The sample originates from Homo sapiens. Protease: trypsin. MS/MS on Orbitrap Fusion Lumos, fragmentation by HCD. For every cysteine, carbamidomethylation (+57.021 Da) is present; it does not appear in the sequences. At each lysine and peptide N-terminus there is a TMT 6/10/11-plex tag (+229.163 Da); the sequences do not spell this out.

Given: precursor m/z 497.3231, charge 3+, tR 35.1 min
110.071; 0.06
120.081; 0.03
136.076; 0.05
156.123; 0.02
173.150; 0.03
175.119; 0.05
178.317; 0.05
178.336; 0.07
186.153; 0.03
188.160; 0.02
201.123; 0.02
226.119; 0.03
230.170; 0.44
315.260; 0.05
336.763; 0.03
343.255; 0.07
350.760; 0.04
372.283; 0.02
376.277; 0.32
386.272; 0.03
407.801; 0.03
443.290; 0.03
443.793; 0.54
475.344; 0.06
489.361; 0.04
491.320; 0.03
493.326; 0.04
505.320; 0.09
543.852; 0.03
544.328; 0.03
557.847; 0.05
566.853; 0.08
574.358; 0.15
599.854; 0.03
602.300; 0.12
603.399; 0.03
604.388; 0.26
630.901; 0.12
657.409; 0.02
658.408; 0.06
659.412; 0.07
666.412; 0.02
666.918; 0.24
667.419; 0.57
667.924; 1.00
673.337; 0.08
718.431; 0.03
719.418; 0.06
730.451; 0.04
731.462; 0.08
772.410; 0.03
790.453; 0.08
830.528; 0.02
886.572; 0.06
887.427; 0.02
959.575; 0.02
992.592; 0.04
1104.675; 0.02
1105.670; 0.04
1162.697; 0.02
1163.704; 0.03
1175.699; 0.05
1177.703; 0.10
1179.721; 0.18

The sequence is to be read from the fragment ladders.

With m/z 497.3231 and charge 3+, the precursor has a neutral mass of 1488.947 Da.

The y ions, taken from the C-terminus, build up from water plus a proton (19.018):
y1 376.277: +357.259 = K(+229.16)
y2 505.320: +129.043 = E
y3 604.388: +99.068 = V
y4 719.418: +115.030 = D
y5 790.453: +71.035 = A
Step from the final y ion to the whole peptide (MH+): 699.50 = maybe K(+229.16) + L/I, after taking off the terminal +229.16; order not shown

In the b series, reading runs from the N-terminus and begins at a proton (1.007):
b1 343.255: +342.248 = L/I with the terminal +229.16
b ion 886.572: +543.317 = unidentified residues
Taking water and the last b ion from MH+ leaves 585.37 = unidentified residues

Joining the ladders at b 343.255 and y 790.453: 357.25 = K(+229.16)

The spectrum matches IKADVEK, whose calculated mass is 1488.948 Da. The mass differences alone cannot distinguish L from I.

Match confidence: very strong, 99%
Labelled peaks: cleaved tag at 230.170 | a1 at 315.260 | b1 at 343.255 | b2++ at 350.760 | y1 at 376.277 | b4++ at 443.793 | prec-H2O+++ at 491.320 | b5++ at 493.326 | y2 at 505.320 | internal KAD at 544.328 | b6++ at 557.847 | y6++ at 574.358 | y3 at 604.388 | y4 at 719.418 | y5 at 790.453 | b4 at 886.572